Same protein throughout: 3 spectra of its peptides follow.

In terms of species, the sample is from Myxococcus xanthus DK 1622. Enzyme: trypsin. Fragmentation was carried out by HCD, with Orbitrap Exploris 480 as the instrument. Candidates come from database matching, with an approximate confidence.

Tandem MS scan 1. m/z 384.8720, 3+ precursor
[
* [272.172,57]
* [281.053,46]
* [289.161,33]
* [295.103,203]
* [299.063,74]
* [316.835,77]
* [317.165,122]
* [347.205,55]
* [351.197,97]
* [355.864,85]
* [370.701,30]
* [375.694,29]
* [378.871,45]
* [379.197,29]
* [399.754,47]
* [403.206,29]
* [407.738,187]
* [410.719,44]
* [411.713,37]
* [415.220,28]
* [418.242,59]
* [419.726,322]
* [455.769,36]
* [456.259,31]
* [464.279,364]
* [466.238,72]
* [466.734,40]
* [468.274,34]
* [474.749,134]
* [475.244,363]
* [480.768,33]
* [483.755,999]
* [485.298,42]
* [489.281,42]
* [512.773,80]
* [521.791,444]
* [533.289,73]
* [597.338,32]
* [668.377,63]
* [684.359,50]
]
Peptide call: SVQHSWRPR
Confidence: firm, 99%
Lower-ranked matches: n/a
Annotated peaks:
[
* [272.172,57] (y_2)
* [281.053,46] (n/a)
* [289.161,33] (n/a)
* [295.103,203] (n/a)
* [299.063,74] (n/a)
* [316.835,77] (n/a)
* [317.165,122] (n/a)
* [347.205,55] (n/a)
* [351.197,97] (y_5++)
* [355.864,85] (y_8+++)
* [370.701,30] (n/a)
* [375.694,29] (n/a)
* [378.871,45] (precursor-H2O+++)
* [379.197,29] (precursor-NH3+++)
* [399.754,47] (n/a)
* [403.206,29] (n/a)
* [407.738,187] (n/a)
* [410.719,44] (y_6-H2O++)
* [411.713,37] (n/a)
* [415.220,28] (n/a)
* [418.242,59] (n/a)
* [419.726,322] (y_6++)
* [455.769,36] (n/a)
* [456.259,31] (n/a)
* [464.279,364] (n/a)
* [466.238,72] (n/a)
* [466.734,40] (n/a)
* [468.274,34] (n/a)
* [474.749,134] (y_7-H2O++)
* [475.244,363] (y_7-NH3++)
* [480.768,33] (n/a)
* [483.755,999] (y_7++)
* [485.298,42] (n/a)
* [489.281,42] (n/a)
* [512.773,80] (n/a)
* [521.791,444] (n/a)
* [533.289,73] (y_8++)
* [597.338,32] (n/a)
* [668.377,63] (n/a)
* [684.359,50] (y_5-NH3)
]

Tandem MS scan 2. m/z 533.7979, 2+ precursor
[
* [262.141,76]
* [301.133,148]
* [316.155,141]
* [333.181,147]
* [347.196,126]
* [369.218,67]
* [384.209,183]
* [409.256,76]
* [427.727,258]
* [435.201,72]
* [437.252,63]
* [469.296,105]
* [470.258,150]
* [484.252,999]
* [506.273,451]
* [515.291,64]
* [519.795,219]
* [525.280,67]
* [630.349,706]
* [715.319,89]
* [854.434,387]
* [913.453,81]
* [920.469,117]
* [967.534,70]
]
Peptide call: VLSHPTVADK
Confidence: firm, 99%
Lower-ranked matches: n/a
Annotated peaks:
[
* [262.141,76] (y_2)
* [301.133,148] (n/a)
* [316.155,141] (y_3-NH3)
* [333.181,147] (y_3)
* [347.196,126] (n/a)
* [369.218,67] (int. PTVA)
* [384.209,183] (y_7++)
* [409.256,76] (a_4)
* [427.727,258] (y_8++)
* [435.201,72] (n/a)
* [437.252,63] (b_4)
* [469.296,105] (n/a)
* [470.258,150] (n/a)
* [484.252,999] (n/a)
* [506.273,451] (n/a)
* [515.291,64] (y_5-H2O)
* [519.795,219] (n/a)
* [525.280,67] (precursor-NH3++)
* [630.349,706] (y_6)
* [715.319,89] (n/a)
* [854.434,387] (y_8)
* [913.453,81] (n/a)
* [920.469,117] (b_9)
* [967.534,70] (y_9)
]

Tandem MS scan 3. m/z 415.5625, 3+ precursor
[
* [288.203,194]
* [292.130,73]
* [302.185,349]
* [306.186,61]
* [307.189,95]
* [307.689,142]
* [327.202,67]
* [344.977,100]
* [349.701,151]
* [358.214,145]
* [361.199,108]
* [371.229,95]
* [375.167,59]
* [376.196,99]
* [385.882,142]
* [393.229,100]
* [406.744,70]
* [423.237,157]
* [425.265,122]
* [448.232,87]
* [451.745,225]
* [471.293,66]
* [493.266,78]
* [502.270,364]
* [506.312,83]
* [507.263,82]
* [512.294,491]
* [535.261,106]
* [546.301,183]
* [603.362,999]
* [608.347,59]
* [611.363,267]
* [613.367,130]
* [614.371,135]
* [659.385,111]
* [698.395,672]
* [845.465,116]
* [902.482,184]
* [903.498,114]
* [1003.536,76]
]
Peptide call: AGLTGFSVSHLR
Confidence: firm, 99%
Lower-ranked matches: n/a
Annotated peaks:
[
* [288.203,194] (y_2)
* [292.130,73] (int. GFS)
* [302.185,349] (n/a)
* [306.186,61] (y_5++)
* [307.189,95] (n/a)
* [307.689,142] (n/a)
* [327.202,67] (n/a)
* [344.977,100] (n/a)
* [349.701,151] (y_6++)
* [358.214,145] (n/a)
* [361.199,108] (n/a)
* [371.229,95] (n/a)
* [375.167,59] (n/a)
* [376.196,99] (n/a)
* [385.882,142] (n/a)
* [393.229,100] (n/a)
* [406.744,70] (n/a)
* [423.237,157] (y_7++)
* [425.265,122] (y_3)
* [448.232,87] (n/a)
* [451.745,225] (y_8++)
* [471.293,66] (n/a)
* [493.266,78] (y_9-H2O++)
* [502.270,364] (y_9++)
* [506.312,83] (n/a)
* [507.263,82] (n/a)
* [512.294,491] (y_4)
* [535.261,106] (n/a)
* [546.301,183] (n/a)
* [603.362,999] (n/a)
* [608.347,59] (n/a)
* [611.363,267] (y_5)
* [613.367,130] (n/a)
* [614.371,135] (n/a)
* [659.385,111] (n/a)
* [698.395,672] (y_6)
* [845.465,116] (y_7)
* [902.482,184] (y_8)
* [903.498,114] (n/a)
* [1003.536,76] (y_9)
]

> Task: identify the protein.
Phosphoribosylformylglycinamidine synthase (purL, Q1D9V4).

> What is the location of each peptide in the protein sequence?
AGLTGFSVSHLR (333-344), VLSHPTVADK (642-651), SVQHSWRPR (1271-1279).

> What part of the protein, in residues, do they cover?
A total of 31 of 1299 residues (2%).